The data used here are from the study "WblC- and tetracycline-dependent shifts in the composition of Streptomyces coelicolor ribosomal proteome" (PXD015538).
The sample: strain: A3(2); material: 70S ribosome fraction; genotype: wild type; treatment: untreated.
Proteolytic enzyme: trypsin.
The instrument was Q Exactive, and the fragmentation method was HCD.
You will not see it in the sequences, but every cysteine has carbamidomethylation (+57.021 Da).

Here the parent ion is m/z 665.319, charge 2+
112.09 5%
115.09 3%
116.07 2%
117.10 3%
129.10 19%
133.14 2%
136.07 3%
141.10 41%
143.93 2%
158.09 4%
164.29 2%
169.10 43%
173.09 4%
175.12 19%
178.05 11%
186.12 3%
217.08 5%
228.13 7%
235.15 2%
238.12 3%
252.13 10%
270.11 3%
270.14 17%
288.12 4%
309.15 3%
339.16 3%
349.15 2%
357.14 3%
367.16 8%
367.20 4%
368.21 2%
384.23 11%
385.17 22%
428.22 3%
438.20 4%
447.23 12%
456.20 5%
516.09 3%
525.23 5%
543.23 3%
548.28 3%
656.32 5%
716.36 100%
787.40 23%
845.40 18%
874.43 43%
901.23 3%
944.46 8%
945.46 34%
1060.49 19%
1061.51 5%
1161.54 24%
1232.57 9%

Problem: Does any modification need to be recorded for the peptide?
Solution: None.

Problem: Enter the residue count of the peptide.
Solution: 15 residues in total.

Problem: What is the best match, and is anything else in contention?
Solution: PATDASAPATGAGSR (confidence 99%)

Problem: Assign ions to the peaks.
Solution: 175.12 is y1 | 447.23 is y5 | 548.28 is y6 | 716.36 is y8 | 787.40 is y9 | 874.43 is y10 | 945.46 is y11 | 1060.49 is y12 | 1161.54 is y13 | 1232.57 is y14 | 169.10 is b2 | 270.14 is b3 | 385.17 is b4 | 456.20 is b5 | 543.23 is b6 | 158.09 is y1-NH3 | 252.13 is b3-H2O | 367.16 is b4-H2O | 438.20 is b5-H2O | 525.23 is b6-H2O | 141.10 is a2 | 656.32 is prec-H2O^2 | 173.09 is int(AT) | 217.08 is int(TD) | 270.11 is int(ATD-H2O) | 288.12 is int(ATD) | 112.09 is Imm-R-NH3